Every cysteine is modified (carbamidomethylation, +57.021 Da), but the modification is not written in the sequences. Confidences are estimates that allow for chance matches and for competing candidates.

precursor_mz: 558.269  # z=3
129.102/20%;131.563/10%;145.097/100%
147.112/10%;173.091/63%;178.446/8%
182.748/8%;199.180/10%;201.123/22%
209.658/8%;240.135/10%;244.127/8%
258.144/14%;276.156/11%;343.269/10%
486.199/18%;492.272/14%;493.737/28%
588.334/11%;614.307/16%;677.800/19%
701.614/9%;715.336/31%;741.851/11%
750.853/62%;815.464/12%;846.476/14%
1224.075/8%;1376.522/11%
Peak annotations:
147.112 y1 +K
276.156 y2 +E
846.476 y7
492.272 y8++ +H
614.307 y10++ +DE
715.336 y12++ +SD
750.853 y13++ +A
173.091 b2 +TA
244.127 b3 +A
129.102 y1-H2O
258.144 y2-H2O
741.851 y13-H2O++
145.097 a2
Candidate: TAASDDEHGRFPIEK
Match probability: 0.99
Modifications: none
Calculated mass: 1671.7853 Da
Share of listed intensity explained: 65%
Backbone bonds with an ion: 7 of 14
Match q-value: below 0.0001

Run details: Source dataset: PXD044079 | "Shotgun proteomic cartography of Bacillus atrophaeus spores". In terms of species, the sample is from Bacillus atrophaeus ATCC 9372. The peptides come from proteins digested with trypsin. Analysis was carried out on Q Exactive HF.